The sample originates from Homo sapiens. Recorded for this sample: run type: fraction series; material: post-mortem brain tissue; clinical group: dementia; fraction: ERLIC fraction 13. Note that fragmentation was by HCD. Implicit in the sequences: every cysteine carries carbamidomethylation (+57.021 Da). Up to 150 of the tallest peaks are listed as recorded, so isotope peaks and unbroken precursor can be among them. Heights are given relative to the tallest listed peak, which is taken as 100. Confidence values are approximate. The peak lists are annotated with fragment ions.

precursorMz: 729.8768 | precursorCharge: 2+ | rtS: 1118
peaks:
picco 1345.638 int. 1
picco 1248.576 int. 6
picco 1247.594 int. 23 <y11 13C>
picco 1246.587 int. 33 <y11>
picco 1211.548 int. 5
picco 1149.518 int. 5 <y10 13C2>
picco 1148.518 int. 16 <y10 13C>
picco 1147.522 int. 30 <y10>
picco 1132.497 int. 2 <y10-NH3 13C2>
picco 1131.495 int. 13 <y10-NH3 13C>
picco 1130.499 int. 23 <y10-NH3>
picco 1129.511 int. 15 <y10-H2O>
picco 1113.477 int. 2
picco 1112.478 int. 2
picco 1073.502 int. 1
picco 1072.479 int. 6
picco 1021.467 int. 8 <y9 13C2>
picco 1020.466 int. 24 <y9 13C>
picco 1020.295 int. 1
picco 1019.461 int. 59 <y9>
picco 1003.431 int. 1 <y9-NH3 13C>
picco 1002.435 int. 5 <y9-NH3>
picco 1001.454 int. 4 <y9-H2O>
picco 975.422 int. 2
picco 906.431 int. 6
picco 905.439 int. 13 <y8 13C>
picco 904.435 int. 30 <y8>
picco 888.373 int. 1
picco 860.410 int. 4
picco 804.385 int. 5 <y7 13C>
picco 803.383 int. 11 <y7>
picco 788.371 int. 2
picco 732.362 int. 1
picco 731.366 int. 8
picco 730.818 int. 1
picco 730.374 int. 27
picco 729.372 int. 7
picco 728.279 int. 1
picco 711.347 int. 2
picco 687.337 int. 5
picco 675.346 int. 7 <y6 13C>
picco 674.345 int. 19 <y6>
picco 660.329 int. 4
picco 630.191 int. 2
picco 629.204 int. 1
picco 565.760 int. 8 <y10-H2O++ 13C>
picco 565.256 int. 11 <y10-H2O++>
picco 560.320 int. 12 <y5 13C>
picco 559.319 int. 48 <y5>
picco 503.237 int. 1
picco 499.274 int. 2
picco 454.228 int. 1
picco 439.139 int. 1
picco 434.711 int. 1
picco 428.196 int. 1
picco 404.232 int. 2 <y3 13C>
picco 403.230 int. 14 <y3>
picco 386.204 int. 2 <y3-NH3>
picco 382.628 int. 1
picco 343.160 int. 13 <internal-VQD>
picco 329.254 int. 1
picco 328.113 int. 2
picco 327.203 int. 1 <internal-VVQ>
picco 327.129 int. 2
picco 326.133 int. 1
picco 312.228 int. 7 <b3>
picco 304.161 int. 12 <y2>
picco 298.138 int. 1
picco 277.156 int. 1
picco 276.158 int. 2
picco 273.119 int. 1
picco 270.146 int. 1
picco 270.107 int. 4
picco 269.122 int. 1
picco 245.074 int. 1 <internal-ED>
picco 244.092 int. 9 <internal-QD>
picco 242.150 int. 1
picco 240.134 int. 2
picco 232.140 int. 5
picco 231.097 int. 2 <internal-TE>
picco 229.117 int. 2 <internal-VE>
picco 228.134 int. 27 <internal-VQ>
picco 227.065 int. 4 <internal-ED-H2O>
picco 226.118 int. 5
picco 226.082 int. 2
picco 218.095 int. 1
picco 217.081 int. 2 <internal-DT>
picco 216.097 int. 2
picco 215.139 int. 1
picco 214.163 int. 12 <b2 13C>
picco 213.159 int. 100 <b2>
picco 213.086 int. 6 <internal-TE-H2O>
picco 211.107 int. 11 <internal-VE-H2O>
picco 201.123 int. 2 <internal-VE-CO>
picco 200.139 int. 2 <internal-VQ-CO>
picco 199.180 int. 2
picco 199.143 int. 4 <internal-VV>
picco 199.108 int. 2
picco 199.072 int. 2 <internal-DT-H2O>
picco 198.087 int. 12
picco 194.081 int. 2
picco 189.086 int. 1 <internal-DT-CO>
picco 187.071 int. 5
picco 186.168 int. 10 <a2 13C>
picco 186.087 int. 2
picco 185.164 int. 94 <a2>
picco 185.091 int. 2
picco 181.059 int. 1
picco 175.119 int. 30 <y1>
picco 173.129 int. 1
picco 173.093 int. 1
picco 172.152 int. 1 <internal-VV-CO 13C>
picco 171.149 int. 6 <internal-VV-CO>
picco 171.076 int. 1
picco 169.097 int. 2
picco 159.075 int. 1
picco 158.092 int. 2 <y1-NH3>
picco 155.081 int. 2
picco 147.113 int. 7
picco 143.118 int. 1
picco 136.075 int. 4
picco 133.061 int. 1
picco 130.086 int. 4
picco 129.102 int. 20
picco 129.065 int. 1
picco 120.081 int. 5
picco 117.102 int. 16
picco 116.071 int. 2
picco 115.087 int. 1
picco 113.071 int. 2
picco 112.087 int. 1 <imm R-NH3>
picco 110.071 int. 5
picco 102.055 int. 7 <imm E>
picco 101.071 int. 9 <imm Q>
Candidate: IVVQDTEDGVVER
Probability correct: 99%
Alternatives: -
Mods: none | Calculated mass: 1457.7362 Da | Precursor error: +2.0 ppm | Matched intensity: 77% | Protein match: SLIT-ROBO Rho GTPase-activating protein 2 (SRGAP2, O75044) | Protein positions: 782-794 | Species: Homo sapiens | Measured neutral mass: 1457.739 Da | Residues whose order the peaks leave open: I1-V2, G9-V10
Apparently also in the isolation window: GSALGPDEAGGELER, charge 2, m/z 729.35; its peaks: b3 216.10, y6 660.33, y7 731.37, y8 860.41